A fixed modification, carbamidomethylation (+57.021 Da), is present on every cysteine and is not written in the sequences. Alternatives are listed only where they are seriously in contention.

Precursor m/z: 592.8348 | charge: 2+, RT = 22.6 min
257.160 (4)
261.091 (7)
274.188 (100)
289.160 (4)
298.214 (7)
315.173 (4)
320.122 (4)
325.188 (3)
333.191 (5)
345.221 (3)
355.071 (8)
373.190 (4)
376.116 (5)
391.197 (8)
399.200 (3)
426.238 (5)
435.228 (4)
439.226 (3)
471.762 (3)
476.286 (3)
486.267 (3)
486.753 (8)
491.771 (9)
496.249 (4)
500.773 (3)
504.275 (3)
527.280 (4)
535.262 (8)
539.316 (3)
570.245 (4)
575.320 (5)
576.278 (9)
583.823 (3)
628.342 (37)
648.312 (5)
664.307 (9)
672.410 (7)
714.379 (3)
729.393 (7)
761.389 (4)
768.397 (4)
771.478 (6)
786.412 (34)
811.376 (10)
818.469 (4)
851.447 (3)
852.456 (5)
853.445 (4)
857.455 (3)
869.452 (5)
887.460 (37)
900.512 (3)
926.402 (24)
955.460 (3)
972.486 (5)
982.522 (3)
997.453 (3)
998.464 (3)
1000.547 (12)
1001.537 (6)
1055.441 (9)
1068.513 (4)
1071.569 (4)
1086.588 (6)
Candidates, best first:
#1 LALTGTPLENR | near certain, 99%
PTMs: none; Theoretical neutral mass: 1183.6561 Da; Precursor error: -0.9 ppm; Source protein: SNF2/helicase domain protein (MXAN_5351, Q1D1H2); Protein positions: 766-776; Species: Myxococcus xanthus; Neutral mass: 1183.655 Da; Order not shown by the fragments: P7-E9, N10-R11
Fragment assignments: y2 at 289.160, b3 at 298.214, y8-H2O++ at 435.228, y9-H2O++ at 491.771, y9++ at 500.773, y10-H2O++ at 527.280, b6-H2O at 539.316, precursor-H2O++ at 583.823, y5 at 628.342, y6 at 729.393, y7-H2O at 768.397, y7 at 786.412, y8-H2O at 869.452, y8 at 887.460, y9-H2O at 982.522, y9 at 1000.547, y10 at 1071.569
Looks chimeric with: MEDFESSWR (2+, m/z 593.75): b2 at 261.091, b3 at 376.116, y4 at 535.262, y5 at 664.307, y6 at 811.376, y7 at 926.402, y8 at 1055.441

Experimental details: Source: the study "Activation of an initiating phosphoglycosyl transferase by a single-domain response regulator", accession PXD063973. The sample was obtained from Myxococcus xanthus DK 1622. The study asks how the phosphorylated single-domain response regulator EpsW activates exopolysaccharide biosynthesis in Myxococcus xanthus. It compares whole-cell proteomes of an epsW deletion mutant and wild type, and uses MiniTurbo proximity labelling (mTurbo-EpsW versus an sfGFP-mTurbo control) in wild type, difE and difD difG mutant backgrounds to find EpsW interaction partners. Sample details: strain: DK1622 background; material: cells. Protease used: trypsin. Recorded with HCD fragmentation (instrument: Orbitrap Exploris 480).